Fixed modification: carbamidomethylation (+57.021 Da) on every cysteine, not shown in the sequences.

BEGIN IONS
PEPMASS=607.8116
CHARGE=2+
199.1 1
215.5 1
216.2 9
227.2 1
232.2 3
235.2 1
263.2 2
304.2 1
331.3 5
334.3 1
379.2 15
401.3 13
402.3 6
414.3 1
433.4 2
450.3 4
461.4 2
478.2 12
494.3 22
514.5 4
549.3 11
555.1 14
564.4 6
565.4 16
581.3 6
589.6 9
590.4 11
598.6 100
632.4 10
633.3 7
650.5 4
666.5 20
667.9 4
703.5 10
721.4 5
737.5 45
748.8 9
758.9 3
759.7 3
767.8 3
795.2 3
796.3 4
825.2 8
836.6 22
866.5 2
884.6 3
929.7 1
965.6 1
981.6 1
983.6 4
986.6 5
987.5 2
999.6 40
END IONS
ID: SQYVATAYVGR
Probability correct: 99%
Monoisotopic mass: 1213.6091 Da
Bond coverage: 9 of 10
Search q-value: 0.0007
Stretches of unproven order: G10-R11
Peak annotations: [(199.1, "b2-NH3"), (216.2, "b2"), (232.2, "y2"), (331.3, "y3"), (379.2, "b3"), (450.3, "a4"), (478.2, "b4"), (494.3, "y4"), (549.3, "b5"), (564.4, "y10^2"), (565.4, "y5"), (598.6, "p-H2O^2"), (632.4, "b6-H2O"), (650.5, "b6"), (666.5, "y6"), (703.5, "b7-H2O"), (721.4, "b7"), (737.5, "y7"), (836.6, "y8"), (866.5, "b8-H2O"), (884.6, "b8"), (965.6, "b9-H2O"), (981.6, "y9-H2O"), (983.6, "b9"), (999.6, "y9")]

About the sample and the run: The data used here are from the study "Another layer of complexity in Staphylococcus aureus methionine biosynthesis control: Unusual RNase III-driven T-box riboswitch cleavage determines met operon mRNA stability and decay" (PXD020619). Organism of origin: Staphylococcus aureus subsp. aureus str. Newman. Sample conditions: strain: Newman; material: cells; medium: chemically defined medium without methionine; treatment: methionine addition after methionine deprivation; dose: 10 mM methionine. Protease: trypsin. Fragments were measured at unit resolution, so match them within 0.5 m/z.